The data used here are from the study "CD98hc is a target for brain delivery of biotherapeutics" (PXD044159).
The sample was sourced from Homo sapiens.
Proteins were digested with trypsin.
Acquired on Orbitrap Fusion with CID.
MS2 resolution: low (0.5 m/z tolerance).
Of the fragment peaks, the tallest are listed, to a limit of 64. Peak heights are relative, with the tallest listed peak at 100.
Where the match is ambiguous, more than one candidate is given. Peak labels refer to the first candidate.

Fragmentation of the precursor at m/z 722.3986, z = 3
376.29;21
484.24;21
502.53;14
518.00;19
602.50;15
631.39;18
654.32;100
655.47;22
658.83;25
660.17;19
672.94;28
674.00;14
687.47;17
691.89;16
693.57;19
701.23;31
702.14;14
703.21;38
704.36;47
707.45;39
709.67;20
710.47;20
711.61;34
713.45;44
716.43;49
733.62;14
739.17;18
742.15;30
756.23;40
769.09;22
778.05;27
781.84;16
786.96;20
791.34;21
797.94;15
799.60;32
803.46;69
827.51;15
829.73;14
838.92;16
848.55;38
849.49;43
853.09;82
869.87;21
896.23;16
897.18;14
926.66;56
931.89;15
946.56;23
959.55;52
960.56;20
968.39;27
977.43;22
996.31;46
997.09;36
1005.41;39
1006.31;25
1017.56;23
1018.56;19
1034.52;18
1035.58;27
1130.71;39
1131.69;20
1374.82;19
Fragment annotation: {"y6": 654.32, "y7": 791.34, "y8": 848.55, "y9": 1034.52, "y9 2+": 518.00, "y15 2+": 869.87, "b10": 1374.82, "b11 2+": 756.23, "b15 2+": 946.56, "b16 2+": 996.31, "prec-H2O 3+": 716.43, "y6 iso1": 655.47}
Plausible peptides:
* (tmt)-VVMQ(deam)LC(cam)GLWGHPVLAVR	35%
* (tmt)-VVMQLC(cam)GLWGHPVLAVR via the M+1 peak	5%
* another sequence or form	60%
Either deamidation, or the instrument picked a heavier isotope.
Measured neutral mass: 2164.174 Da